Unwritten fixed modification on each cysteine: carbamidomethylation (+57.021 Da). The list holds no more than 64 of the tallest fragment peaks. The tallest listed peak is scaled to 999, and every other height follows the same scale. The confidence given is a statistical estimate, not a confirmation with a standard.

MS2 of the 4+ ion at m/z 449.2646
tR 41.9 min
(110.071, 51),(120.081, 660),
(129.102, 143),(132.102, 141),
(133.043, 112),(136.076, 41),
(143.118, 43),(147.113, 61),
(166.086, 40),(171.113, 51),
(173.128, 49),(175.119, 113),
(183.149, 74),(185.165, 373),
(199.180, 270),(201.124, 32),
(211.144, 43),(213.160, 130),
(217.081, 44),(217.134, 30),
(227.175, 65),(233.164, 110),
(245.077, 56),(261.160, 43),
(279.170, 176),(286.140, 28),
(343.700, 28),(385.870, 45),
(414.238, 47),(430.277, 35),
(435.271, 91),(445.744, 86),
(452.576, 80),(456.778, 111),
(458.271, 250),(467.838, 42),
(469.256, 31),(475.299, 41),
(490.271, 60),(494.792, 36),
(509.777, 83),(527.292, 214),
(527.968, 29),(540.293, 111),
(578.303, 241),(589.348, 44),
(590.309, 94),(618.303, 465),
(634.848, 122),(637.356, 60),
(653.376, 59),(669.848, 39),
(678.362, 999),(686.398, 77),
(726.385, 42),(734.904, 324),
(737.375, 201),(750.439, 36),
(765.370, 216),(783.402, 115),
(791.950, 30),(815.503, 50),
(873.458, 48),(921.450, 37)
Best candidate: LVLISLHQPRSDIFR
ID confidence: 99%
Modified residues: none; Formula: C82H136N24O21; Share of listed intensity explained: 54%; Bonds covered: 9 of 14; Measured neutral mass: 1793.029 Da; Stretches of unproven order: L1-V2, P9-D12, I13-F14
Identified fragments:
y(1): 175.119
y(3): 435.271
y(7)^2+: 445.744
y(8)^2+: 509.777
y(9)^2+: 578.303
y(9)^3+: 385.870
y(10)^2+: 634.848
y(11)^2+: 678.362
y(11)^3+: 452.576
y(12)^2+: 734.904
y(12)^3+: 490.271
y(13)^3+: 527.968
b(2): 213.160
y(7)-NH3: 873.458
y(11)-NH3^2+: 669.848
y(12)-NH3^2+: 726.385
a(2): 185.165
int. IS-CO: 173.128
int. LI-CO: 199.180
int. IS: 201.124
int. LI: 227.175
int. IF-CO: 233.164
int. IF: 261.160
immonium H: 110.071
immonium F: 120.081

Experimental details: Recorded for this sample: run type: standard. Precursor fragmentation: HCD. The peptides are synthetic standards.